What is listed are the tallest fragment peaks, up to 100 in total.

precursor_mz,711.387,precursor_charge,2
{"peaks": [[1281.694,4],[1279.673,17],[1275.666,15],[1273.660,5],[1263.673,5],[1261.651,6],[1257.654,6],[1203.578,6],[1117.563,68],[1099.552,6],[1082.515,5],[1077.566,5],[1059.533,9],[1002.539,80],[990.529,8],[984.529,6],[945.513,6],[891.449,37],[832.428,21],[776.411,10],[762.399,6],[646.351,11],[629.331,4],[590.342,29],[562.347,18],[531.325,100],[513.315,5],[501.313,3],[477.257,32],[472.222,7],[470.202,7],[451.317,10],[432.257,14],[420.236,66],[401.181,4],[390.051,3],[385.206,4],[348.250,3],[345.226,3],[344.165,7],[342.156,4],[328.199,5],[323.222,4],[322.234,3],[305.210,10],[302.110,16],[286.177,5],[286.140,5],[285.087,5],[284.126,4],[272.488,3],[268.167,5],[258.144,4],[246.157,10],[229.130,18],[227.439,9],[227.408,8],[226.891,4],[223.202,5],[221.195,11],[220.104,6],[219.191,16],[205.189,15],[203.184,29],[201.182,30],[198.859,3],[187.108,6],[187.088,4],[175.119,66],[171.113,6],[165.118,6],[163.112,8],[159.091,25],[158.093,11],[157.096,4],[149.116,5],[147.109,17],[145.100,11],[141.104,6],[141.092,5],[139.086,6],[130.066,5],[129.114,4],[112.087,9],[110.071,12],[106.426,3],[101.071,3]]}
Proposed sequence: (+304.21)-DGIWDVSVAR
Posterior probability: 99%
Theoretical neutral mass: 1420.7617 Da
Intensity explained: 60%
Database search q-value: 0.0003
Precursor neutral mass: 1420.759 Da
Fragment matches:
| m/z | ion |
|---|---|
| 112.09 | imm(R-17) |
| 129.11 | imm(R) |
| 158.09 | y1-17 |
| 159.09 | imm(W) |
| 171.11 | internal GI |
| 175.12 | y1 |
| 187.11 | internal VS |
| 229.13 | y2-17 |
| 246.16 | y2 |
| 258.14 | internal SVA |
| 268.17 | internal VSV-18 |
| 286.18 | internal VSV |
| 302.11 | internal WD |
| 305.21 | intact tag |
| 328.20 | y3-17 |
| 345.23 | y3 |
| 401.18 | internal WDV |
| 420.24 | b1 |
| 432.26 | y4 |
| 472.22 | internal GIWD |
| 477.26 | b2 |
| 513.32 | y5-18 |
| 531.33 | y5 |
| 562.35 | a3 |
| 590.34 | b3 |
| 629.33 | y6-17 |
| 646.35 | y6 |
| 776.41 | b4 |
| 832.43 | y7 |
| 891.45 | b5 |
| 945.51 | y8 |
| 984.53 | y9-18 |
| 990.53 | b6 |
| 1002.54 | y9 |
| 1059.53 | b7-18 |
| 1077.57 | b7 |

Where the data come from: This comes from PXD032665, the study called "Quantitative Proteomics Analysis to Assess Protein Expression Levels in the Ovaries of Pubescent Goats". The sample is from Capra hircus. The digestion used trypsin. Measured on Q Exactive HF.